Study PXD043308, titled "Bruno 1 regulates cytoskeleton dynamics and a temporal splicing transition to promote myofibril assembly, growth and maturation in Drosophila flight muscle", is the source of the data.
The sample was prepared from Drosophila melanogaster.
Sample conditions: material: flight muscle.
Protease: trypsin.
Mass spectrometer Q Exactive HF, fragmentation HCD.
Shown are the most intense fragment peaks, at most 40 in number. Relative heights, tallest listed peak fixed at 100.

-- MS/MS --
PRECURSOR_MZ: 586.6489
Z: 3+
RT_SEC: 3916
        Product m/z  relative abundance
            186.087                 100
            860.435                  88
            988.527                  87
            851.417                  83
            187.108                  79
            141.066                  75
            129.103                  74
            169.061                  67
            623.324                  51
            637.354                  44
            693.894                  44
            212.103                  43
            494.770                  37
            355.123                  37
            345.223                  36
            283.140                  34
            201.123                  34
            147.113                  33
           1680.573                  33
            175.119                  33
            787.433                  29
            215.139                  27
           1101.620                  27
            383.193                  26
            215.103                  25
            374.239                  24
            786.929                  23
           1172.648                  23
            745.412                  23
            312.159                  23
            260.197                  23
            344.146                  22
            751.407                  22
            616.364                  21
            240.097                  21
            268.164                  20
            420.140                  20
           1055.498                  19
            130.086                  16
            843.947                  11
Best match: ANADLTAIKDELENLK
Probability: 0.99
Modified residues: none
Formula: C75H128N20O28
Mass error: +2.4 ppm
Matched intensity: 58%
Cleavages seen: 14 of 15
Fragment ions:
* 129.103 = y1-H2O
* 130.086 = y1-NH3
* 147.113 = y1
* 169.061 = b2-NH3
* 186.087 = b2
* 215.139 = int(LT)
* 240.097 = b3-NH3
* 260.197 = y2
* 355.123 = b4-NH3
* 374.239 = y3
* 494.770 = y8 2+
* 616.364 = y5
* 637.354 = y11 2+
* 693.894 = y12 2+
* 745.412 = y6
* 751.407 = y13 2+
* 786.929 = y14 2+
* 787.433 = y14 2+ isotope
* 843.947 = y15 2+
* 860.435 = y7
* 988.527 = y8
* 1101.620 = y9
* 1172.648 = y10